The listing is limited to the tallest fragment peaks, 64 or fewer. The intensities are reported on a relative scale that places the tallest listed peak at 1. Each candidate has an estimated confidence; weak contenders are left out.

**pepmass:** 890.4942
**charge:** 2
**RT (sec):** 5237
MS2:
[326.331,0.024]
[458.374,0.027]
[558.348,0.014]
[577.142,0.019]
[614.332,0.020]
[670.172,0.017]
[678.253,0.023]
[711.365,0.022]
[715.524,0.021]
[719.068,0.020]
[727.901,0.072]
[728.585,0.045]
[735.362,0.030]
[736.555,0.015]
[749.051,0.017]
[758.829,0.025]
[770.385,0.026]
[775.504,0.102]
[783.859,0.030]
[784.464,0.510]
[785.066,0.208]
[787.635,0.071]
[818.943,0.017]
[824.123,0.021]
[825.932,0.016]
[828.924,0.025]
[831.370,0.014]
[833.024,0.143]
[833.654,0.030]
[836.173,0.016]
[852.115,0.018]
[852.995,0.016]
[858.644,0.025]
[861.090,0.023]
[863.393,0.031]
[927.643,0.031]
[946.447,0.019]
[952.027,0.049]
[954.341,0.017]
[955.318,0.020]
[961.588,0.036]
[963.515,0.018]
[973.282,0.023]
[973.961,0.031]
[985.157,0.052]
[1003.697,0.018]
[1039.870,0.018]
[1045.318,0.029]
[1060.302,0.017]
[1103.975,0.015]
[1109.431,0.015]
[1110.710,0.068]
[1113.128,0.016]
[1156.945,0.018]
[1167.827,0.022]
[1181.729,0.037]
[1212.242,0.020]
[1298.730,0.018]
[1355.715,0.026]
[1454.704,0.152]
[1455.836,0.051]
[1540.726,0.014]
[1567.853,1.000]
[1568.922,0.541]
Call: RAPFAAPSPFAELVLPP
Reliability: good
Other possibilities: n/a
Modifications: none | Elemental formula: C86H130N20O21 | Calculated monoisotopic mass: 1778.9719 Da | Explained intensity: 41% | Protein match: Thymidine phosphorylase (TYMP, P19971) | Residues: 464-480 | Taxon: Homo sapiens | Order not fixed by the main ion series: R1-P3, F4-A6, S8-L13
Peak assignments: 1567.853 b15, 784.464 b15++, 727.901 b14++, 1455.836 y14, 1355.715 b13, 711.365 b7, 614.332 b6

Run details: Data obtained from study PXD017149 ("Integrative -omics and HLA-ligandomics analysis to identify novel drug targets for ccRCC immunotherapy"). The material is from Homo sapiens. Experimental condition: material: tumor tissue; clinical group: clear cell renal cell carcinoma; extract: HLA class II peptides (Tü39 and L243 immunoprecipitation). Digestion enzyme: none used. Spectra from LTQ Orbitrap, fragmentation method CID.